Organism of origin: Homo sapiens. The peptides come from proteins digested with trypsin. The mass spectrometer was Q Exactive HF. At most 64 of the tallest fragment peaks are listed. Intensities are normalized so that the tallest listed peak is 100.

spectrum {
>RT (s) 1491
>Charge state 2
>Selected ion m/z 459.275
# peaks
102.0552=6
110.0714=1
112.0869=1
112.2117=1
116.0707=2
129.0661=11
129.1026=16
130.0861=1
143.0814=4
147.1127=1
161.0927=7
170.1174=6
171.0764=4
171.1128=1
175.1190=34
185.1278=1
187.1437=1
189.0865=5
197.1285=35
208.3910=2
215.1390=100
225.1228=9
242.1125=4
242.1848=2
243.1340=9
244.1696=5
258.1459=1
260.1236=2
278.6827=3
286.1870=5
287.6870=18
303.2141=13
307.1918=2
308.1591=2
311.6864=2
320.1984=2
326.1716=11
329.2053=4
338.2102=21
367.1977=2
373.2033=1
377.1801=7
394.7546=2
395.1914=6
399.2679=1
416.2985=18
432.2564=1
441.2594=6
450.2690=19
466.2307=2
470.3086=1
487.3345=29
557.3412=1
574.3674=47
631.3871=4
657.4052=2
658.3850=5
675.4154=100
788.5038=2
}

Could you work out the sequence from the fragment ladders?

The precursor ion (m/z 459.275, charge 2+) has a neutral mass of 916.535 Da.

The y ladder begins at 19.018 (water plus a proton) and is read from the C-terminus:
y1 175.1190: +156.1012 = R
y2 303.2141: +128.0951 = K
y3 416.2985: +113.0844 = L/I
y4 487.3345: +71.0360 = A
y5 574.3674: +87.0329 = S
y6 675.4154: +101.0480 = T
y7 788.5038: +113.0884 = L/I
Mass difference, last y ion to MH+: 129.04 = E

Peptide matched to the spectrum: EITSAIKR, computed mass 916.534 Da. Caveat: nothing in these steps tells L from I.

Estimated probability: 99%
Peak identities: 175.1190 = y1 | 303.2141 = y2 | 416.2985 = y3 | 487.3345 = y4 | 244.1696 = y4++ | 574.3674 = y5 | 287.6870 = y5++ | 675.4154 = y6 | 338.2102 = y6++ | 788.5038 = y7 | 394.7546 = y7++ | 243.1340 = b2 | 286.1870 = y2-NH3 | 399.2679 = y3-NH3 | 470.3086 = y4-NH3 | 557.3412 = y5-NH3 | 278.6827 = y5-H2O++ | 657.4052 = y6-H2O | 658.3850 = y6-NH3 | 329.2053 = y6-H2O++ | 225.1228 = b2-H2O | 326.1716 = b3-H2O | 102.0552 = a1 | 215.1390 = a2 | 450.2690 = parent-H2O++ | 161.0927 = TS-CO internal | 171.0764 = TS-H2O internal | 185.1278 = AI internal | 189.0865 = TS internal | 242.1125 = TSA-H2O internal | 242.1848 = IK internal | 260.1236 = TSA internal | 112.0869 = R-NH3 immonium